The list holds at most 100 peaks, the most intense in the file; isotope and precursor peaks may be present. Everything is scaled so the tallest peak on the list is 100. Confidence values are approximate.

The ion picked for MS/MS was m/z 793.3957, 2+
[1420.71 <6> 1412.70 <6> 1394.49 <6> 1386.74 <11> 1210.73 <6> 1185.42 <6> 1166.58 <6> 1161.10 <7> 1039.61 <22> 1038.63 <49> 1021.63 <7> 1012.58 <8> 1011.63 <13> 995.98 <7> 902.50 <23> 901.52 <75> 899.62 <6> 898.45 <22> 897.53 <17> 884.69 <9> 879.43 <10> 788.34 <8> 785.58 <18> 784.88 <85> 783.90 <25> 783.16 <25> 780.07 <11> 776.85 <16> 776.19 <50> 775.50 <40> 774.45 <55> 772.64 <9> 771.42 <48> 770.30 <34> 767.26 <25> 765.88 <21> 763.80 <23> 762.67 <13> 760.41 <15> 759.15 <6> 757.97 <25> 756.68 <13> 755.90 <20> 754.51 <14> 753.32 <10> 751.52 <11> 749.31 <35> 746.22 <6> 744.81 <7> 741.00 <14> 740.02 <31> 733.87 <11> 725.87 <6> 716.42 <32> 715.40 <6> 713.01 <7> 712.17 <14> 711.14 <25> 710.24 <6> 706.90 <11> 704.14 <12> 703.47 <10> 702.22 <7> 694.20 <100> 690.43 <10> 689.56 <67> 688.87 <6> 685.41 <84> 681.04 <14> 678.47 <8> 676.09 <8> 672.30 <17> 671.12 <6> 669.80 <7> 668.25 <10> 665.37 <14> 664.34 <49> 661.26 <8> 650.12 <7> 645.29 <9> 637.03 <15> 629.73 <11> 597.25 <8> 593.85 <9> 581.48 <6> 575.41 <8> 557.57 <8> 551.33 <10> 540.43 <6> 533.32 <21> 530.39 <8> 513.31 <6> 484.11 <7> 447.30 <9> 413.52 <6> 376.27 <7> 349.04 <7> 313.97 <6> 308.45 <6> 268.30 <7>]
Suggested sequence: AQGGSFHIVNQANSR (almost certain)
Modified residues: none
Molecular formula: C66H104N24O22
Calculated monoisotopic mass: 1584.7757 Da
Intensity explained: 38%
Bonds covered: 10 of 14
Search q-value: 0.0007
Protein: Uncharacterized protein (M408DRAFT_333724, A0A0C3A8K9)
Residues: 61-75
Observed mass: 1584.777 Da
Residues whose order the peaks leave open: S5-F6, N13-R15
Identified fragments:
- 376.27: y3
- 447.30: y4
- 575.41: y5
- 689.56: y6
- 788.34: y7
- 901.52: y8
- 1038.63: y9
- 637.03: y11^2
- 1386.74: y13
- 694.20: y13^2
- 757.97: y14^2
- 685.41: b7
- 897.53: b9
- 1011.63: b10
- 1210.73: b12
- 672.30: y6-NH3
- 1021.63: y9-NH3
- 530.39: b6-H2O
- 879.43: b9-H2O
- 784.88: prec-H2O^2
- 690.43: y6 M+1
- 902.50: y8 M+1
- 1012.58: b10 M+1
- 1039.61: y9 M+1

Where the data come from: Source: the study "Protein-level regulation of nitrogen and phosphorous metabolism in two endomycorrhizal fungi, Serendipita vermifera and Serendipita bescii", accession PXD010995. Derived from Serendipita vermifera MAFF 305830. The sample: method: 2D LC-MS/MS, LTQ Orbitrap. enzyme=trypsin. Fragment tolerance: 0.5 m/z.